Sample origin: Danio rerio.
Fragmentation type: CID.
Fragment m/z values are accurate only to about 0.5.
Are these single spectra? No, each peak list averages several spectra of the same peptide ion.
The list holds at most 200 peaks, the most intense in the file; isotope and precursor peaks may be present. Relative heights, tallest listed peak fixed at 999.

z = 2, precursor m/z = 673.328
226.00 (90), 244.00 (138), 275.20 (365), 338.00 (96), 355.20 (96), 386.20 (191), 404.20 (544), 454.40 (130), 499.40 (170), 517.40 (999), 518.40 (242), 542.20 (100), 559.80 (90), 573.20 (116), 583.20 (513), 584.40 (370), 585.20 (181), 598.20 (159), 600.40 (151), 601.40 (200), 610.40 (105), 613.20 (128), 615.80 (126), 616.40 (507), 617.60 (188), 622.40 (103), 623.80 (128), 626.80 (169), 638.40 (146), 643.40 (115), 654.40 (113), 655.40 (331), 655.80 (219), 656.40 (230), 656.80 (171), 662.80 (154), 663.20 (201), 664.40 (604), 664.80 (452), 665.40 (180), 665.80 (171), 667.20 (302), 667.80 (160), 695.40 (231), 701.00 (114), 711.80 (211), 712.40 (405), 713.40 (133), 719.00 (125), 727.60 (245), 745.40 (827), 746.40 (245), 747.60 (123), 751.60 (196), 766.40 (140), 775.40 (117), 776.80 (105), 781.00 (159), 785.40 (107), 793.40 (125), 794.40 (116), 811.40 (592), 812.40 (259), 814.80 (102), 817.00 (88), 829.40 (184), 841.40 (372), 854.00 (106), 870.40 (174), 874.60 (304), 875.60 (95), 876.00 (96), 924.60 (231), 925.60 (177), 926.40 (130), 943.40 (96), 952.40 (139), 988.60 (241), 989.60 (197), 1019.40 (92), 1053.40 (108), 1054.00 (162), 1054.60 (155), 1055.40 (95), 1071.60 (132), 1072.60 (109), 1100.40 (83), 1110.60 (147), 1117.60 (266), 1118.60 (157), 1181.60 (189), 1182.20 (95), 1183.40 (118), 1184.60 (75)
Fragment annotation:
275.20: y_3+ +GAK
404.20: y_4+ +E
517.40: y_5+ +L
616.40: y_6+ +V
745.40: y_7+ +E
874.60: y_8+ +E
988.60: y_9+ +N
1117.60: y_10+ +E
601.40: b_5+
829.40: b_7+ +EV
1071.60: b_9+ +LE
583.20: b_5-H2O+
712.40: b_6-H2O+
811.40: b_7-H2O+
1054.60: b_9-NH3+
1110.60: b_10-H2O+
1181.60: b_11-H2O+
573.20: a_5+
664.40: precursor-H2O++
518.40: y_5+ isotope
617.60: y_6+ isotope
713.40: b_6-H2O+ isotope
746.40: y_7+ isotope
875.60: y_8+ isotope
1055.40: b_9-NH3+ isotope
1072.60: b_9+ isotope
1118.60: y_10+ isotope
Call: EVENEEVLEGAK
Probability correct: 0.99
Modified residues: none
Matched intensity: 44%
Stretches of unproven order: E1-V2, G10-K12